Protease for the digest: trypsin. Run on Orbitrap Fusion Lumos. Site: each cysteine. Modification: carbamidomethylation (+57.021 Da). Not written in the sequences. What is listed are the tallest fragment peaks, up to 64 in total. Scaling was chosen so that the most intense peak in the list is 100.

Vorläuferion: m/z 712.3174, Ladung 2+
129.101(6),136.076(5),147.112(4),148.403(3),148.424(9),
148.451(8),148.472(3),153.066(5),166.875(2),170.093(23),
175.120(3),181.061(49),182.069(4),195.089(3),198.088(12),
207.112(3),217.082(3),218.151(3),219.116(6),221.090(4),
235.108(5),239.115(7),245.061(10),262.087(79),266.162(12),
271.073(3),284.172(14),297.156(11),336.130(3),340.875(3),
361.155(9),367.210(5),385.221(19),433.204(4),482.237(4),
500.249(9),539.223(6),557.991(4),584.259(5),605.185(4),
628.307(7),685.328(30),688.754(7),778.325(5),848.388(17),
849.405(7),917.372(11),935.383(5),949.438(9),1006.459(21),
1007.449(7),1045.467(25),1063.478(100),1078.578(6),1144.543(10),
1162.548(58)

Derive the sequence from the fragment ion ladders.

Taking the precursor at m/z 712.3174 with its charge of 2+, we get a neutral mass of 1422.620 Da.

y ladder from the C-terminus, baseline water + proton = 19.018:
y1 147.112: +128.094 = K
y2 284.172: +137.060 = H
y3 385.221: +101.049 = T
y4 500.249: +115.028 = D
y5 628.307: +128.058 = Q
y6 685.328: +57.021 = G
y7 848.388: +163.060 = Y
y8 949.438: +101.050 = T
y9 1006.459: +57.021 = G
y10 1063.478: +57.019 = G
y11 1162.548: +99.070 = V
Remaining mass between the last y ion and MH+: 261.08 = maybe C(+57.02) + T, or M(+15.99) + N; order not shown

Stepping through the b ions from the N-terminus, beginning from a proton (1.007):
b2 262.087: +261.080 = maybe C(+57.02) + T, or M(+15.99) + N; order not shown
b3 361.155: +99.068 = V

Partial sequence: [gap 261.080]VGGTYGQDTHK.

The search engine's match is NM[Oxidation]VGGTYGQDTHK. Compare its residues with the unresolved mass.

The gap of 261.080 is NM[Oxidation], calculated 261.078.
Peptide mass: 1422.620 Da (calculated).

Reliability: high, 99%
Peak labels: 1063.478 y10; 262.087 b2; 1162.548 y11; 685.328 y6; 1045.467 y10-18; 1006.459 y9; 385.221 y3; 848.388 y7; 284.172 y2; 266.162 y2-18; 198.088 b2-64; 297.156 b3-64; 245.061 b2-17; 1144.543 y11-18; 949.438 y8; 500.249 y4; 361.155 b3; 628.307 y5; 239.115 int. TH; 129.101 y1-18; 778.325 b8-18; 136.076 immonium Y; 367.210 y3-18; 482.237 y4-18; 147.112 y1; 217.082 int. DT